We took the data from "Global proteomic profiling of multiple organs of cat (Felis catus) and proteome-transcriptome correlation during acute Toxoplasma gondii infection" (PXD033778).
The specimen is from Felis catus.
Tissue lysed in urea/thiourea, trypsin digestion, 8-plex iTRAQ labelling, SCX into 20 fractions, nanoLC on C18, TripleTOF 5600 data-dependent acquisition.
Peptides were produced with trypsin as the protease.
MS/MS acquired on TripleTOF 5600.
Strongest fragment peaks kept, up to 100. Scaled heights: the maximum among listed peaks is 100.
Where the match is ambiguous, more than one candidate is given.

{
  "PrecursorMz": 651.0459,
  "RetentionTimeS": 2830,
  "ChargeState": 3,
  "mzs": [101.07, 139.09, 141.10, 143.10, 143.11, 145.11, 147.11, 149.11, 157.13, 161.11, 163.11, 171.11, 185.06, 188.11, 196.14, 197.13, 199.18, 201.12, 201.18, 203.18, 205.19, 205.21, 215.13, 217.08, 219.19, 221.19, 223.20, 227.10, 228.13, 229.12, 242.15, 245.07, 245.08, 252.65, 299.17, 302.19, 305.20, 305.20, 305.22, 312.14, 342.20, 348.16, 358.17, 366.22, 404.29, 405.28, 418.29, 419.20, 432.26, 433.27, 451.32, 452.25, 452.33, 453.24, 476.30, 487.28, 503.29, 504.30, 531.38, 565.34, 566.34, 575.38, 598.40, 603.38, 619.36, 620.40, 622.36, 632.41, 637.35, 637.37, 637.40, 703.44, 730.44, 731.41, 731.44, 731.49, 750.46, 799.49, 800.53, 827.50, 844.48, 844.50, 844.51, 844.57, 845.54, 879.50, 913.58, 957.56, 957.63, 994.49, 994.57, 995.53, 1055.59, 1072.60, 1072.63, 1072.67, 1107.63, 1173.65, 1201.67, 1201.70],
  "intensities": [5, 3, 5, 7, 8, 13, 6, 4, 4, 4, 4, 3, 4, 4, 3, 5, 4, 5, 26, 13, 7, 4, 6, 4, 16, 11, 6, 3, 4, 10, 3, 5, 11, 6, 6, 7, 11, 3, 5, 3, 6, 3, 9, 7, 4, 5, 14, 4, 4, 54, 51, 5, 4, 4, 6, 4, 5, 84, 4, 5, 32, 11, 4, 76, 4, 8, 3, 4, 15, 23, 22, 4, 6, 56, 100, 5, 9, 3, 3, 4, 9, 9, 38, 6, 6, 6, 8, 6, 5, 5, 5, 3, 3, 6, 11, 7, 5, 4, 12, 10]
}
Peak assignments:
101.07: imm Q
228.13: int. VQ
299.17: int. AVQ
342.20: int. ILD
405.28: a1
433.27: b1
451.32: y1
476.30: a2
487.28: b2-NH3
504.30: b2
566.34: y2
575.38: a3
603.38: b3
637.37: y3
703.44: a4
731.44: b4
750.46: y4
827.50: b5-NH3
844.51: b5
879.50: y5
1055.59: b7-NH3
1072.63: b7
1107.63: y7
1201.67: b8
Possible identities:
#1 (+304.21)-QAVQILDELADK(+304.21) 99%
Chemical formula: C72[13C]14H147N21[15N]2O27
Calculated mass: 1950.1247 Da
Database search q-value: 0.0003
Residues whose order the peaks leave open: L6-D7